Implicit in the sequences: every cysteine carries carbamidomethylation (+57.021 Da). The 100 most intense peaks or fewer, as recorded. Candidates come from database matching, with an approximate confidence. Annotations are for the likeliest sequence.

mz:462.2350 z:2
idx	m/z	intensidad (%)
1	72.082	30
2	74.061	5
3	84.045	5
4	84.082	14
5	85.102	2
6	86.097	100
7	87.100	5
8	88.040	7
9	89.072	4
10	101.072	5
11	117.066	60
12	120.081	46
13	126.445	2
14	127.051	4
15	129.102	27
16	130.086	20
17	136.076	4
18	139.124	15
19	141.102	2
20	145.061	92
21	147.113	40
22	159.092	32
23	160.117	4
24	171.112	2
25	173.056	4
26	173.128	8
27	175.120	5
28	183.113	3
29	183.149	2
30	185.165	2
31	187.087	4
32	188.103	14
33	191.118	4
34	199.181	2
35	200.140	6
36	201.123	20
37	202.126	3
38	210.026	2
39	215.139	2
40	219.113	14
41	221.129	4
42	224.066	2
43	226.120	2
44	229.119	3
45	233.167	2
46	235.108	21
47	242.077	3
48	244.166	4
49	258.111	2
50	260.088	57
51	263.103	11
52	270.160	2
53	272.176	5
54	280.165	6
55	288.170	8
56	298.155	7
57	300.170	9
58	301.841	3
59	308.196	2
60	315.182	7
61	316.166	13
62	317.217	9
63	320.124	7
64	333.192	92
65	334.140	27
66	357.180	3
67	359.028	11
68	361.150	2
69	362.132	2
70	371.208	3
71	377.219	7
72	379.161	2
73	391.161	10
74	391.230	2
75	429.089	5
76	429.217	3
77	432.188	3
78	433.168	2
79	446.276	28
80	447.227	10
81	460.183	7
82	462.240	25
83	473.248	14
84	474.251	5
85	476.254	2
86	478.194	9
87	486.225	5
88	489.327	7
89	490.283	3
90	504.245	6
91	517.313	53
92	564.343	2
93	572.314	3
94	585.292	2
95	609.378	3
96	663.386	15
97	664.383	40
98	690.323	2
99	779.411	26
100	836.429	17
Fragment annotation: 86.097 [immonium L/I] | 333.192 [y2] | 145.061 [b2] | 117.066 [a2] | 260.088 [b3] | 517.313 [y4] | 120.081 [immonium F] | 664.383 [y5] | 147.113 [y1] | 159.092 [immonium W] | 446.276 [y3] | 129.102 [y1-H2O] | 334.140 [int(DFA)] | 779.411 [y6] | 235.108 [int(DF-CO)] | 130.086 [y1-NH3] | 836.429 [y7] | 84.082 [immonium K-NH3] | 219.113 [int(FA)] | 316.166 [y2-NH3] | 263.103 [int(DF)] | 447.227 [int(DFAL)] | 391.161 [int(GDFA)] | 478.194 [b5] | 300.170 [int(LW)] | 315.182 [y2-H2O] | 460.183 [b5-H2O] | 88.040 [immonium D] | 320.124 [int(GDF)] | 272.176 [int(LW-CO)] | 87.100 [immonium L/I M+1] | 191.118 [int(FA-CO)] | 173.056 [int(GD)] | 127.051 [b2-H2O] | 242.077 [b3-H2O] | 371.208 [int(ALW)]
Potential peptides:
1. SGDFALWK (prob. 0.99)
Theoretical neutral mass: 922.4549 Da
Bond coverage: 7 of 7
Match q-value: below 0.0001
Organism: Sordaria macrospora
Neutral mass: 922.455 Da
Residues the ladder does not order: none

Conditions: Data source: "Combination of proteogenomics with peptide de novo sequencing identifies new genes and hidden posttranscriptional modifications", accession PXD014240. The sample is from Sordaria macrospora. Sample conditions: strain: R19027 (wild type); genotype: wild type; genome: PRJNA391581; material: mycelium; time: 7 days; medium: BMM liquid medium; method: trypsin digestion, pH 8. Proteins were proteolysed with trypsin.